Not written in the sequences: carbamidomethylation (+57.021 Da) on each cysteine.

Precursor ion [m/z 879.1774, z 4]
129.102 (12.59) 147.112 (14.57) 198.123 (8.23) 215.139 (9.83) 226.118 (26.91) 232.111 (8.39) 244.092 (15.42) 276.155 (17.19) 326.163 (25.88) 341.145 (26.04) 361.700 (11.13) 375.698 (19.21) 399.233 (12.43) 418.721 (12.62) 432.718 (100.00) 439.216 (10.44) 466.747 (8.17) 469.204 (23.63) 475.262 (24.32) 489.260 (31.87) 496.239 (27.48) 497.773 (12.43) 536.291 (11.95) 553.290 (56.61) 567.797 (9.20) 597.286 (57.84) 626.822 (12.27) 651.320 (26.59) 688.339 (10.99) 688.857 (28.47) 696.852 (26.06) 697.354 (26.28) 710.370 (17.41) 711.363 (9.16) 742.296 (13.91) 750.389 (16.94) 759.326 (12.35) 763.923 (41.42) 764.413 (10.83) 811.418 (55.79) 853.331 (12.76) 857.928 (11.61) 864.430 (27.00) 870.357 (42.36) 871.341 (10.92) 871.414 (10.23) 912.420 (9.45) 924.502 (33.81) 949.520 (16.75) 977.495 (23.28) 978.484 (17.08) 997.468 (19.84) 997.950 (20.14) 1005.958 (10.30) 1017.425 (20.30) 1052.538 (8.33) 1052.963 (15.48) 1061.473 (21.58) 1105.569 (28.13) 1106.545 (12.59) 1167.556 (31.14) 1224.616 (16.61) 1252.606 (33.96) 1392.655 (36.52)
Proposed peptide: RLEHDVNIQFPDKDDGNQPQDQITITGYEK (confidence 0.99)
Mods: none
Calculated monoisotopic mass: 3512.6808 Da
Error: -0.1 ppm
Protein match: Vigilin (HDLBP, Q00341)
Location: 1079-1108
Residues whose order the peaks leave open: R1-E3, P11-N17, P19-Q22
Interpreted peaks:
129.102 (12.59) [y1-H2O] 147.112 (14.57) [y1] 198.123 (8.23) [int QP-CO] 215.139 (9.83) [int IT] 226.118 (26.91) [int QP] 232.111 (8.39) [unassigned] 244.092 (15.42) [int QD] 276.155 (17.19) [y2] 326.163 (25.88) [b5++] 341.145 (26.04) [int PQD] 361.700 (11.13) [unassigned] 375.698 (19.21) [b6++] 399.233 (12.43) [b3] 418.721 (12.62) [unassigned] 432.718 (100.00) [b7++] 439.216 (10.44) [y3] 466.747 (8.17) [unassigned] 469.204 (23.63) [int QPQD] 475.262 (24.32) [unassigned] 489.260 (31.87) [b8++] 496.239 (27.48) [y4] 497.773 (12.43) [unassigned] 536.291 (11.95) [b4] 553.290 (56.61) [b9++] 567.797 (9.20) [unassigned] 597.286 (57.84) [y5] 626.822 (12.27) [b10++] 651.320 (26.59) [b5] 688.339 (10.99) [y12-NH3++] 688.857 (28.47) [unassigned] 696.852 (26.06) [y12++] 697.354 (26.28) [y12++ M+1] 710.370 (17.41) [y6] 711.363 (9.16) [unassigned] 742.296 (13.91) [unassigned] 750.389 (16.94) [b6] 759.326 (12.35) [unassigned] 763.923 (41.42) [unassigned] 764.413 (10.83) [unassigned] 811.418 (55.79) [y7] 853.331 (12.76) [unassigned] 857.928 (11.61) [unassigned] 864.430 (27.00) [b7] 870.357 (42.36) [unassigned] 871.341 (10.92) [unassigned] 871.414 (10.23) [unassigned] 912.420 (9.45) [unassigned] 924.502 (33.81) [y8] 949.520 (16.75) [unassigned] 977.495 (23.28) [unassigned] 978.484 (17.08) [unassigned] 997.468 (19.84) [b17++] 997.950 (20.14) [unassigned] 1005.958 (10.30) [unassigned] 1017.425 (20.30) [unassigned] 1052.538 (8.33) [unassigned] 1052.963 (15.48) [unassigned] 1061.473 (21.58) [unassigned] 1105.569 (28.13) [b9] 1106.545 (12.59) [unassigned] 1167.556 (31.14) [unassigned] 1224.616 (16.61) [unassigned] 1252.606 (33.96) [unassigned] 1392.655 (36.52) [unassigned]

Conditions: The sample is from Homo sapiens. Sample conditions: clinical group: histologically normal; time: fetal; material: liver; extract: basic reversed-phase peptide fractionation; method: basic reversed-phase fractionation, LTQ Orbitrap Elite; fraction: 20. The experiment used HCD for fragmentation.